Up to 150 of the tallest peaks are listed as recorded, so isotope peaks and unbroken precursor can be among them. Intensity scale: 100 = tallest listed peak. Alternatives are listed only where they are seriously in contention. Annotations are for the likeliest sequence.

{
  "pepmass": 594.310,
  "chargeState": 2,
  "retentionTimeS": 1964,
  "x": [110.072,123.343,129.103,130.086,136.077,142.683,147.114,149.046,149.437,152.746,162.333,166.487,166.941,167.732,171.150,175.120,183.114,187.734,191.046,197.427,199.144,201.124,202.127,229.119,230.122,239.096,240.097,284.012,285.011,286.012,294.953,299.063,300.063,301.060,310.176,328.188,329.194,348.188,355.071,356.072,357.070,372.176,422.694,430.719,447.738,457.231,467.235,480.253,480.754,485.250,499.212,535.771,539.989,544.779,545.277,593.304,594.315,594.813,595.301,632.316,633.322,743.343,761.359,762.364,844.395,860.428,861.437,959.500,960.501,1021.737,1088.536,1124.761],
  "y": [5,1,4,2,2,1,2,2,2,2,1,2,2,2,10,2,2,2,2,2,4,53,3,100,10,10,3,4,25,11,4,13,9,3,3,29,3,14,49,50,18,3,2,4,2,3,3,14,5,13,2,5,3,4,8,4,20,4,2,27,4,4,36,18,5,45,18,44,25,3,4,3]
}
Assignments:
110.072 immonium H
129.103 y_1-H2O
130.086 y_1-NH3
147.114 y_1
171.150 int. VV-CO
199.144 int. VV
201.124 a_2
202.127 a_2+i
229.119 b_2
230.122 b_2+i
310.176 b_3-H2O
328.188 b_3
329.194 b_3+i
348.188 y_3
372.176 y_6-H2O^2
430.719 y_7^2
457.231 int. EVVE
467.235 y_4-H2O
480.253 y_8^2
480.754 y_8^2+i
485.250 y_4
535.771 y_9-H2O^2
544.779 y_9^2
632.316 y_5
633.322 y_5+i
743.343 y_6-H2O
761.359 y_6
762.364 y_6+i
860.428 y_7
861.437 y_7+i
959.500 y_8
960.501 y_8+i
1088.536 y_9
Ranking:
- VEVVEFHSNK (confidence 0.99)
Mods: none
Molecular formula: C53H82N14O17
Calculated mass: 1186.5982 Da
Share of listed intensity explained: 65%
Bonds covered: 8 of 9
From protein: 40S small subunit processome assembly factor 1 (FSAF1, Q8NDD1)
Protein positions: 128-137
Taxon: Homo sapiens
Observed mass: 1186.605 Da

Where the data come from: Source species: Homo sapiens. Fragmentation type: HCD.